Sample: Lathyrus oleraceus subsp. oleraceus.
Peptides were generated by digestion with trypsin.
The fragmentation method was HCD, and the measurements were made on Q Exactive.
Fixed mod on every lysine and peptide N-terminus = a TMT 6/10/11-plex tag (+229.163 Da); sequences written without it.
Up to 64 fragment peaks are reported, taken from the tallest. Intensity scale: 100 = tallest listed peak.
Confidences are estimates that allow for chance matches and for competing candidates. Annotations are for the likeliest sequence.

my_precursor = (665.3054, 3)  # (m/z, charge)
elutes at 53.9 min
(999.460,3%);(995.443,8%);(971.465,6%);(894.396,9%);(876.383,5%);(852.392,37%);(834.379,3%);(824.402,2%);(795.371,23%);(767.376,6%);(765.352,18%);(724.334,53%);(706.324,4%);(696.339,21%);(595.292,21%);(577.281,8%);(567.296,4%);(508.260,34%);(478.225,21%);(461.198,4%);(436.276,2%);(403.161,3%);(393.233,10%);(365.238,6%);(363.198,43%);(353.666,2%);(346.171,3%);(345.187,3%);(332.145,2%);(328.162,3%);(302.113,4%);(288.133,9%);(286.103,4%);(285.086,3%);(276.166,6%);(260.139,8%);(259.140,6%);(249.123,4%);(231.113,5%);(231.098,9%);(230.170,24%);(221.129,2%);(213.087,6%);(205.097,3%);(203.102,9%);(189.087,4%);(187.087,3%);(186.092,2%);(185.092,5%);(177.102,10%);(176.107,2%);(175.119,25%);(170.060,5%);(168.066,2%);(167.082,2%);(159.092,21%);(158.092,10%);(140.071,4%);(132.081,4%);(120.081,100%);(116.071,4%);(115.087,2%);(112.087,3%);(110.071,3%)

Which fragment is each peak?
| m/z | ion |
|---|---|
| 175.119 | y1 +R |
| 276.166 | y2 +T |
| 363.198 | y3 +S |
| 478.225 | y4 +D |
| 765.352 | y6 +TW |
| 894.396 | y7 +E |
| 995.443 | y8 +T |
| 393.233 | b1 +Y |
| 508.260 | b2 +D |
| 595.292 | b3 +S |
| 724.334 | b4 +E |
| 795.371 | b5 +A |
| 852.392 | b6 +G |
| 999.460 | b7 +F |
| 158.092 | y1-NH3 |
| 259.140 | y2-NH3 |
| 345.187 | y3-H2O |
| 346.171 | y3-NH3 |
| 461.198 | y4-NH3 |
| 876.383 | y7-H2O |
| 577.281 | b3-H2O |
| 706.324 | b4-H2O |
| 834.379 | b6-H2O |
| 365.238 | a1 |
| 567.296 | a3 |
| 696.339 | a4 |
| 767.376 | a5 |
| 824.402 | a6 |
| 971.465 | a7 |
| 177.102 | int GF-CO |
| 189.087 | int ST |
| 203.102 | int TE-CO |
| 205.097 | int GF |
| 213.087 | int TE-H2O |
| 221.129 | int FT-CO |
| 231.098 | int TE |
| 231.113 | int FT-H2O |
| 249.123 | int FT |
| 260.139 | int TW-CO |
| 288.133 | int TW |
| 302.113 | int WD |
| 332.145 | int TET |
| 403.161 | int TWD |
| 112.087 | imm. R-NH3 |
| 120.081 | imm. F |
| 159.092 | imm. W |
| 230.170 | cleaved tag |

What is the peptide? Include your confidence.
YDSEAGFTETWDSTR
Reliability: near certain, 99%